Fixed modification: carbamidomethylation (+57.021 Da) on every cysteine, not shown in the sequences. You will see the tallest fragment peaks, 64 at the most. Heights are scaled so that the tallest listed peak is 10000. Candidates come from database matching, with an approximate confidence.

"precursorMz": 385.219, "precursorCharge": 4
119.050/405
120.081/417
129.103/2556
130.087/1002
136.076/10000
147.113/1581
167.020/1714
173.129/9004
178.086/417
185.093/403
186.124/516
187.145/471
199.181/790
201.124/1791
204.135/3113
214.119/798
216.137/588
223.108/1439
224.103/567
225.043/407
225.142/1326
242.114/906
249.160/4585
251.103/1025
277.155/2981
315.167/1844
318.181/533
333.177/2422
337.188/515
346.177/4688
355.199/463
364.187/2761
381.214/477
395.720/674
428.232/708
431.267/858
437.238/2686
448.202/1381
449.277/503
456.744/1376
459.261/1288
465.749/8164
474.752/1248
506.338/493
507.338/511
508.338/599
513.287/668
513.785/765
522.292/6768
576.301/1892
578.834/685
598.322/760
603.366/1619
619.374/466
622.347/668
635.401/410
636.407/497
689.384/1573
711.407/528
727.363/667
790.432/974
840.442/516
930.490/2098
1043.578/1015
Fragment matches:
  147.11 y1 +K
  204.14 y2 +G
  333.18 y3 +E
  448.20 y4 +D
  576.30 y5 +K
  689.38 y6 +L
  790.43 y7 +T
  395.72 y7²⁺
  474.75 y9²⁺ +GT
  277.16 b2 +LY
  364.19 b3 +S
  129.10 y1-H2O
  130.09 y1-NH3
  186.12 y2-H2O
  315.17 y3-H2O
  437.24 y8-H2O²⁺
  930.49 y9-H2O
  465.75 y9-H2O²⁺
  1043.58 y10-H2O
  522.29 y10-H2O²⁺
  578.83 y11-H2O²⁺
  622.35 y12-H2O²⁺
  346.18 b3-H2O
  459.26 b4-H2O
  249.16 a2
  513.29 precursor³⁺
  173.13 int(SI-CO)
  201.12 int(SI)
  223.11 int(YS-CO)
  251.10 int(YS)
  136.08 imm. Y
Top hit: LYSILGTTLKDEGK
Probability: 99%
Other candidates: nothing close
Mods: none | Elemental formula: C69H116N16O23 | Share of listed intensity explained: 79% | Cleavages seen: 10 of 13 | Taxon: Homo sapiens | Residues whose order the peaks leave open: L1-Y2, G6-T7

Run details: In terms of species, the sample is from Homo sapiens. Protease for the digest: trypsin. Precursor fragmentation: HCD.